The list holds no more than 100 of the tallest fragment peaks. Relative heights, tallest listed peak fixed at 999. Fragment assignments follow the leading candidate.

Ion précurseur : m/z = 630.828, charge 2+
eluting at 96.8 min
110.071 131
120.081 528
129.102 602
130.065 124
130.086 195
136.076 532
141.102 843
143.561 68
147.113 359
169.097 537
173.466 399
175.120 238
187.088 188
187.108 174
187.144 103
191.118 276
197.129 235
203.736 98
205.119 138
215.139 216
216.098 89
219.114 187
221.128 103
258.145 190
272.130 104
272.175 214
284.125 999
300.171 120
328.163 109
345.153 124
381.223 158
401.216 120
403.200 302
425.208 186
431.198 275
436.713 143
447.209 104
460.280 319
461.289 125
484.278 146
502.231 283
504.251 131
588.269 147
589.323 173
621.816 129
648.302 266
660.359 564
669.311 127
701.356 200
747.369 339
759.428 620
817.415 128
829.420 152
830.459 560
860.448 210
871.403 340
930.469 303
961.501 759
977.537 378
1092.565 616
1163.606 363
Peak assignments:
immonium F 120.081
y1-H2O 129.102
y1-NH3 130.086
a2 141.102
y1 147.113
b2 169.097
int FA-CO 191.118
int FA 219.114
y2-H2O 258.145
b3 284.125
a4 403.200
b4 431.198
y4 460.280
b5 502.231
y5 589.323
precursor-H2O++ 621.816
y6 660.359
y7 759.428
y8 830.459
y9 977.537
y10 1092.565
y11 1163.606
Putative peptide: PADFAVAEALEK
Conf.: firm, 99%
Elemental formula: C57H89N13O19
Share of listed intensity explained: 55%
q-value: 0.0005
Source protein: Afadin (AFDN, P55196)
Species: Homo sapiens
Neutral mass: 1259.641 Da
Residues the ladder does not order: A9-E11

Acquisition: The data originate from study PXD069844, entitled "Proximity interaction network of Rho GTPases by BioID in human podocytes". Species: Homo sapiens. Sample conditions: material: immortalized podocytes, streptavidin pulldown; treatment: BioID bait Rac1; genotype: nucleotide-free mutant. Protein cleavage by trypsin. Spectra from Orbitrap Fusion.